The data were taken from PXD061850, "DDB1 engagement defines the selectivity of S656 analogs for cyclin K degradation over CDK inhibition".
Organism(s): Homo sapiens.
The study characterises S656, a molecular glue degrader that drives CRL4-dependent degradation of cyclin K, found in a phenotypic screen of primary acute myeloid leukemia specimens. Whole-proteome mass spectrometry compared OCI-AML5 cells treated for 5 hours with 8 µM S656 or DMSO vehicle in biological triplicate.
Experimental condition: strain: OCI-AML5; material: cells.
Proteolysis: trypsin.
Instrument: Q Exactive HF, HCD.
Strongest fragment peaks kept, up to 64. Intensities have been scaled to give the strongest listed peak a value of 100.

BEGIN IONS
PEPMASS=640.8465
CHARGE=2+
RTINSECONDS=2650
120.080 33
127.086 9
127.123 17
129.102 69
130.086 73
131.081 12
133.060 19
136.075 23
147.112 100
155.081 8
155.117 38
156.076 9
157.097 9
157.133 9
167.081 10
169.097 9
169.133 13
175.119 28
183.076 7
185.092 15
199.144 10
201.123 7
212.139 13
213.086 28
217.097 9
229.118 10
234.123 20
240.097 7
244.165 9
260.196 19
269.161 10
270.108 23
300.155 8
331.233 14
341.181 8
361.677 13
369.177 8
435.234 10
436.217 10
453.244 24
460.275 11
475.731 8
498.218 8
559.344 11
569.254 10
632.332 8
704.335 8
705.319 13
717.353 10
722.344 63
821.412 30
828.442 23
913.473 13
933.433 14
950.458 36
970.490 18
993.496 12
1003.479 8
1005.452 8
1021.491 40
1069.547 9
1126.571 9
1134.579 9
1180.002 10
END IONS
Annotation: 147.112 (y1 +K) | 260.196 (y2 +I) | 331.233 (y3 +A) | 460.275 (y4 +E) | 559.344 (y5 +V) | 828.442 (y8 +PGD) | 1069.547 (y11 +GPS) | 1126.571 (y12 +G) | 155.117 (b1 +(+26.02)-K) | 212.139 (b2 +G) | 269.161 (b3 +G) | 453.244 (b5 +PS) | 722.344 (b8 +PGD) | 361.677 (b8^2) | 821.412 (b9 +V) | 950.458 (b10 +E) | 475.731 (b10^2) | 1021.491 (b11 +A) | 1134.579 (b12 +I) | 129.102 (y1-H2O) | 130.086 (y1-NH3) | 435.234 (b5-H2O) | 436.217 (b5-NH3) | 704.335 (b8-H2O) | 705.319 (b8-NH3) | 933.433 (b10-NH3) | 1003.479 (b11-H2O) | 127.123 (a1) | 993.496 (a11) | 632.332 (prec-NH3^2) | 127.086 (internal GP-CO) | 155.081 (internal GP) | 157.097 (internal PS-CO) | 167.081 (internal PS-H2O) | 185.092 (internal PS) | 201.123 (internal VE-CO) | 229.118 (internal VE) | 270.108 (internal PGD) | 300.155 (internal VEA) | 369.177 (internal PGDV) | 498.218 (internal PGDVE) | 569.254 (internal PGDVEA)
Shortlist: {"(+26.02)-KGGPSPGDVEAIK": "90%"}
Error: +1.0 ppm | Matched intensity: 73% | Bond coverage: 9 of 12 | Source protein: U2 small nuclear ribonucleoprotein A' (SNRPA1, P09661) | Protein positions: 193-205